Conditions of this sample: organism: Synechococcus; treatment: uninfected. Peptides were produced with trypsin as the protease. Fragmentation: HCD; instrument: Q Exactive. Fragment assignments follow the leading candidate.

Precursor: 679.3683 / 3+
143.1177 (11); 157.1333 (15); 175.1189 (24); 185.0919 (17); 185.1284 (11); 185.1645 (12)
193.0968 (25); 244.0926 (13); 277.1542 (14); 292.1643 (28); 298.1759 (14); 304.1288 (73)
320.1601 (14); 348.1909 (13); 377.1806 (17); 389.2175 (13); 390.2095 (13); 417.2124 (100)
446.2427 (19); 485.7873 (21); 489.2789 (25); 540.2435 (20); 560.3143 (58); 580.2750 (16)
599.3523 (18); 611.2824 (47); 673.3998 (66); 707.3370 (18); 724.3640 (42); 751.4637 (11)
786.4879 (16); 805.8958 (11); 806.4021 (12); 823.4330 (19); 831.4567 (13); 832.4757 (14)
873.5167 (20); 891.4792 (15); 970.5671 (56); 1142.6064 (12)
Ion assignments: 175.12 = y1 +R, 390.21 = y3 +NT, 489.28 = y4 +V, 560.31 = y5 +A, 673.40 = y6 +L, 786.49 = y7 +I, 873.52 = y8 +S, 970.57 = y9 +P, 485.79 = y9^2, 1142.61 = y11 +GD, 320.16 = b2 +(+57.02)-YV, 377.18 = b3 +G, 540.24 = b4 +Y, 611.28 = b5 +A, 724.36 = b6 +L, 823.43 = b7 +V, 193.10 = a1, 292.16 = a2, 157.13 = int(AL-28), 185.09 = int(PS), 185.13 = int(AL), 244.09 = int(AGD), 298.18 = int(PSI), 348.19 = int(YAL)
Putative peptide: (+57.02)-YVGYALVAGDPSILAVNTR (prob. 70%)